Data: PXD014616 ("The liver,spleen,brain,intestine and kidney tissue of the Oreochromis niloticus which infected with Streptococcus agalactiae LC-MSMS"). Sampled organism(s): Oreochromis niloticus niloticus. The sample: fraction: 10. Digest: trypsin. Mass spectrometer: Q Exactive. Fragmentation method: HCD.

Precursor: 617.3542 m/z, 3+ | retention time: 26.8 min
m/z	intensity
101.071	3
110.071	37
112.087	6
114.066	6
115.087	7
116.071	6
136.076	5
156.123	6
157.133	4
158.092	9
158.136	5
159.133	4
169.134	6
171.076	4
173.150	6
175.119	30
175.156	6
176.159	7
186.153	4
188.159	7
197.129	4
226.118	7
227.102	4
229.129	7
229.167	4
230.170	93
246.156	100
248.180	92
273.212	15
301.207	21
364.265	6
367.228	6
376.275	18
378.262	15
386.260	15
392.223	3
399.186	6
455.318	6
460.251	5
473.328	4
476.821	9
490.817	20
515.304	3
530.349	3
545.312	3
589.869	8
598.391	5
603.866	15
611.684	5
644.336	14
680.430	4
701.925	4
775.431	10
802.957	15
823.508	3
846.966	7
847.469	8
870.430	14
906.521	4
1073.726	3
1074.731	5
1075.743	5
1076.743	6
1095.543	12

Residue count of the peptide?
It has 13 residues.

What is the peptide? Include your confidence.
* [TMT6plex]-APK[TMT6plex]PQPEPVSDAR: 99%

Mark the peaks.
101.071 Imm-Q; 112.087 Imm-R-NH3; 158.092 y1-NH3; 175.119 y1; 229.129 y2-NH3; 230.170 whole tag; 246.156 y2; 273.212 a1; 301.207 b1; 378.262 b3²⁺; 399.186 PVSD internal; 490.817 b5²⁺; 603.866 b7²⁺; 611.684 p-NH3³⁺; 644.336 y6; 680.430 PK[TMT6plex]PQ internal; 701.925 b9²⁺; 775.431 y12²⁺; 802.957 b11²⁺; 870.430 y8; 906.521 PK[TMT6plex]PQPE internal; 1095.543 y10

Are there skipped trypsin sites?
No.

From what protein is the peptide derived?
Wiskott-Aldrich syndrome protein family member (WASF2, I3J1P8), residues 408 to 420.

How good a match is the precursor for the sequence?
Referenced to the computed m/z of 617.3561, the error is -3.0 ppm.

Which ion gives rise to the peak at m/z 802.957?
m/z 802.957 is b11²⁺: the first 11 residues (APKPQPEPVSD), charge 2+.